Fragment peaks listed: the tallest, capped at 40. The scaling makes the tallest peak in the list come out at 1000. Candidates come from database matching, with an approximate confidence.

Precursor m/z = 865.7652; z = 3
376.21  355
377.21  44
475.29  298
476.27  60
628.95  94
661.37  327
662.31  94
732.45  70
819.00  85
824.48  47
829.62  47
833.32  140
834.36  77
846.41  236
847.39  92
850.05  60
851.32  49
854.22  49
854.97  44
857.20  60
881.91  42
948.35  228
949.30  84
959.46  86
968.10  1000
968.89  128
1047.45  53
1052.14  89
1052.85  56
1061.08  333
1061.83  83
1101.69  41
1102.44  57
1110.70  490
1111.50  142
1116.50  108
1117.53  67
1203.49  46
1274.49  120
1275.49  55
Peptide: (+229.16)-NVNFEDPASAC(+57.02)DSINAWVK(+229.16)
Confidence in the match: near certain
Mods: a TMT 6/10/11-plex tag on the N-terminus, carbamidomethylation on C11 and a TMT 6/10/11-plex tag on K19; Formula: C108[13C]8H177N27[15N]2O36S; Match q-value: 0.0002; Protein: Glia-derived nexin (SERPINE2, P07093); Location: 140-158; Protein's organism: Homo sapiens; Measured neutral mass: 2594.274 Da; Order not fixed by the main ion series: N1-E5, P7-A8, C11-S13
Interpreted peaks:
376.21  355 "y1"
377.21  44 "y1+i"
475.29  298 "y2"
476.27  60 "y2+i"
628.95  94 "b10-H2O^2"
661.37  327 "y3"
662.31  94 "y3+i"
732.45  70 "y4"
819.00  85 "b13^2"
824.48  47 "y13^2"
829.62  47 "?"
833.32  140 "b5"
834.36  77 "b5+i"
846.41  236 "y5"
847.39  92 "y5+i"
850.05  60 "?"
851.32  49 "?"
854.22  49 "?"
854.97  44 "?"
857.20  60 "?"
881.91  42 "y14^2"
948.35  228 "b6"
949.30  84 "b6+i"
959.46  86 "y6"
968.10  1000 "b16^2"
968.89  128 "?"
1047.45  53 "?"
1052.14  89 "b17-H2O^2"
1052.85  56 "?"
1061.08  333 "b17^2"
1061.83  83 "?"
1101.69  41 "?"
1102.44  57 "?"
1110.70  490 "b18^2"
1111.50  142 "?"
1116.50  108 "b8"
1117.53  67 "?"
1203.49  46 "b9"
1274.49  120 "b10"
1275.49  55 "b10+i"

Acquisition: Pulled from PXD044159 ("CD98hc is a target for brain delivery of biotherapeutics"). The sample analysed here came from Homo sapiens. Protease: trypsin. Fragmentation: CID; instrument: Orbitrap Fusion. The fragment scans are low resolution (about ±0.5 m/z).